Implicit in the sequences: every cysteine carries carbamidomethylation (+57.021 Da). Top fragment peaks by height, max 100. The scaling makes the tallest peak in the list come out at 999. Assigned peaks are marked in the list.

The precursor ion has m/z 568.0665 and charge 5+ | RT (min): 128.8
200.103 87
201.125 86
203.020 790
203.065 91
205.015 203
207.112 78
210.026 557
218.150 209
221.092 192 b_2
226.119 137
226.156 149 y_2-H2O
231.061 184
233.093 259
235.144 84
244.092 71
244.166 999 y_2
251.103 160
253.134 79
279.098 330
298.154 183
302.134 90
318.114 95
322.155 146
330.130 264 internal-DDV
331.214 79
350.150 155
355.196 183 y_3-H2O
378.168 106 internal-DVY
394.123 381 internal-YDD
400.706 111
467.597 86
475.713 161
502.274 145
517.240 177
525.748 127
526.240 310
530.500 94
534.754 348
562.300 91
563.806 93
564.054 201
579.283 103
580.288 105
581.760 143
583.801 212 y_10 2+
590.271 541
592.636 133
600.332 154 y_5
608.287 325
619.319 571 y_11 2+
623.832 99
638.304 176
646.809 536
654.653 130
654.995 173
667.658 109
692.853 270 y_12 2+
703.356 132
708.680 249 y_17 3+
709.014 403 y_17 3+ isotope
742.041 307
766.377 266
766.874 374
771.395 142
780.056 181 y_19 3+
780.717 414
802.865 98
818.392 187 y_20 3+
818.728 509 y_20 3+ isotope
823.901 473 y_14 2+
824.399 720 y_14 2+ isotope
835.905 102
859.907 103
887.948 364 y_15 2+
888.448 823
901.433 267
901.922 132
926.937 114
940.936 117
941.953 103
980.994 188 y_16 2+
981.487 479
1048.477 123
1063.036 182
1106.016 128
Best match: GYYDDVYWKDFFAGSREHLNEPK 99%
Mods: none
Molecular formula: C132H178N32O39
Precursor mass error: +1.1 ppm
Bonds covered: 12 of 22
Precursor neutral mass: 2835.296 Da

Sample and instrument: The study covers Leishmania tarentolae and Trypanosoma cruzi cruzi. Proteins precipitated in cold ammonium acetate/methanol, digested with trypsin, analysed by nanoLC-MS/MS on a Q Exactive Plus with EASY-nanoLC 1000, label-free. Peptides were generated by digestion with trypsin.